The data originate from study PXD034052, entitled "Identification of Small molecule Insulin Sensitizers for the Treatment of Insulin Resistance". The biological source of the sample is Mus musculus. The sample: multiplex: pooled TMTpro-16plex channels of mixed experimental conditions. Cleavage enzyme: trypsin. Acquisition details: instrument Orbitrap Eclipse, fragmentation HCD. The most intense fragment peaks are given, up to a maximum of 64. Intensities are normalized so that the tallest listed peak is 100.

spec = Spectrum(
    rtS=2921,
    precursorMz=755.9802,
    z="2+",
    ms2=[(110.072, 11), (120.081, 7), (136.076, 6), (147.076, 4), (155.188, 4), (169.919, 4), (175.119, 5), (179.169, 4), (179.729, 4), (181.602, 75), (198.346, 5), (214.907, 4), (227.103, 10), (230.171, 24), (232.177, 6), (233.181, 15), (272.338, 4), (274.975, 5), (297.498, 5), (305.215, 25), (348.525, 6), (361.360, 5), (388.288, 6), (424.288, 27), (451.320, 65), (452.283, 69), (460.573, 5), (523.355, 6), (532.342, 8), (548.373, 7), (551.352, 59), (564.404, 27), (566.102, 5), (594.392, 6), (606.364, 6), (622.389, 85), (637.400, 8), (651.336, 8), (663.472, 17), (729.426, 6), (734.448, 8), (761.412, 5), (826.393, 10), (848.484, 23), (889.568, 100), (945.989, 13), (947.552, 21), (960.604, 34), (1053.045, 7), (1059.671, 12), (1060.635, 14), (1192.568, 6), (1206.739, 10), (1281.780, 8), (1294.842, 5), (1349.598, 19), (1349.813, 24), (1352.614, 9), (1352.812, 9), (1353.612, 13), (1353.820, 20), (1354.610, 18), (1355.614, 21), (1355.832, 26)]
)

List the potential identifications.
[+304.2071]-FVAPEVLK[+304.2071]
Match probability: 99%
Other candidates: -

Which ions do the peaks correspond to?
* 889.568 = y_5
* 622.389 = b_3
* 452.283 = b_1
* 451.320 = y_1
* 551.352 = b_2
* 960.604 = y_6
* 424.288 = a_1
* 564.404 = y_2
* 305.215 = tag ion
* 848.484 = b_5
* 947.552 = b_6
* 663.472 = y_3
* 1060.635 = b_7
* 1059.671 = y_7
* 227.103 = internal-PE
* 120.081 = Imm-F
* 594.392 = a_3
* 523.355 = a_2

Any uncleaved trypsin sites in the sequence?
No site was missed.

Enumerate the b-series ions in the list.
b1, b2, b3, b5, b6 and b7.

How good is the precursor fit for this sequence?
Theoretical m/z = 755.9781, thus error = +2.8 ppm.

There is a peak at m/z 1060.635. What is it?
m/z: 1060.635 | Ion: b_7 | Description: the first 7 residues (FVAPEVL), charge 1+